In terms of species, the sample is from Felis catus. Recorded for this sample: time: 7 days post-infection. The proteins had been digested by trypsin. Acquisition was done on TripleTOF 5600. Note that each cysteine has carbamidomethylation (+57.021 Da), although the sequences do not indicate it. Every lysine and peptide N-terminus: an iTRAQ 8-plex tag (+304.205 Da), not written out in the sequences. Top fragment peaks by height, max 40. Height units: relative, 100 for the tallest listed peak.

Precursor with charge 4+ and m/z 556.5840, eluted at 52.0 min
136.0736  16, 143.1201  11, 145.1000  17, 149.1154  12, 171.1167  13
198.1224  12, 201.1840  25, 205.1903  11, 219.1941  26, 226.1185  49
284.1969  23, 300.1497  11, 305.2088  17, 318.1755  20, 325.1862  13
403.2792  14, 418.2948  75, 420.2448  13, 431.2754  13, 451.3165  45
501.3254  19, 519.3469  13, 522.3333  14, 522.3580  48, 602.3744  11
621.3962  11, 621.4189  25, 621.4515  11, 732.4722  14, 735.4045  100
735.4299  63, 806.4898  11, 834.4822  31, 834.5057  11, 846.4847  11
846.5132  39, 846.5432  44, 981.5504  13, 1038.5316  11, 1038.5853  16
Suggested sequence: LTTDVFGILIPQVAK
Assignment confidence: fairly high
Molecular formula: C90[13C]14H175N23[15N]2O27
Explained intensity: 54%
Backbone bonds with an ion: 10 of 14
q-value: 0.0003
Stretches of unproven order: T3-D4, P11-Q12
What each peak is:
198.1224,internal-PQ-CO
226.1185,internal-PQ
284.1969,internal-GIL
325.1862,internal-PQV
418.2948,b1
451.3165,y1
501.3254,b2-H2O
519.3469,b2
522.3580,y2
602.3744,b3-H2O
621.4189,y3
735.4299,b4
806.4898,a5
834.4822,b5
846.5432,y5
981.5504,b6
1038.5853,b7